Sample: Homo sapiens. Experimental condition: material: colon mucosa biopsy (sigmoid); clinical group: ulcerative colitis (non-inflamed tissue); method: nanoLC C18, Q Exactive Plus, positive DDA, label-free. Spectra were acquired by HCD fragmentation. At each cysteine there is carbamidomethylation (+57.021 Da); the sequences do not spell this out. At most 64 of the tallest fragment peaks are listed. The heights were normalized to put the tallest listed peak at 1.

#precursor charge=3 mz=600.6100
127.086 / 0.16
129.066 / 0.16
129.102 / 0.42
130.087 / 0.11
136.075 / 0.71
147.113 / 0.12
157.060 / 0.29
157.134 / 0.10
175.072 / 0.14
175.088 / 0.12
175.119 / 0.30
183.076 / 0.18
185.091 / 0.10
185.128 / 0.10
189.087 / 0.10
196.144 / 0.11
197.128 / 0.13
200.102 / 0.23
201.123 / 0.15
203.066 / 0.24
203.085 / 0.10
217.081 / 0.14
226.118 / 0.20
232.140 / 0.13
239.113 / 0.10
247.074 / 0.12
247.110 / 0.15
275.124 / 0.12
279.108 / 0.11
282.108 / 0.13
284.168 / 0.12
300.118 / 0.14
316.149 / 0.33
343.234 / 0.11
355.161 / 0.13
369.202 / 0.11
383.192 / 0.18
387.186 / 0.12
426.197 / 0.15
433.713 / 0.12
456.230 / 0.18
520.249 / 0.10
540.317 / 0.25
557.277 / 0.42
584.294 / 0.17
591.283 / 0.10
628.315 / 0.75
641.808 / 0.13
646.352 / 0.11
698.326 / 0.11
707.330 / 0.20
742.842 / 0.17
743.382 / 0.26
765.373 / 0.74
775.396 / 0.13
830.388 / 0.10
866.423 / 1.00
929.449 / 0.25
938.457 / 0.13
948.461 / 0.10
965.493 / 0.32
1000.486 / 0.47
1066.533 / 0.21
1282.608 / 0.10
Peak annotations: y1 (175.119); y2 (232.140); y3 (369.202); y4 (456.230); y5 (557.277); y6 (628.315); y7 (765.373); y7++ (383.192); y8 (866.423); y8++ (433.713); y9 (965.493); y10 (1066.533); y11++ (584.294); y12 (1282.608); y12++ (641.808); y13++ (707.330); y14++ (742.842); b2 (203.066); b3 (316.149); b4 (387.186); y9-NH3 (948.461); y13-H2O++ (698.326); a2 (175.072); IA-CO internal (157.134); AM-CO internal (175.088); IA internal (185.128); TS internal (189.087); TV internal (201.123); AM internal (203.085); DT internal (217.081); TH internal (239.113); MD internal (247.074)
Top candidate: SDIAMDTTVTHATSHGR
Estimated confidence: good
Competing matches: nothing close
Mods: none
Calculated mass: 1798.8268 Da
Backbone bonds with an ion: 15 of 16
Neutral mass: 1798.808 Da
Stretches of unproven order: S1-D2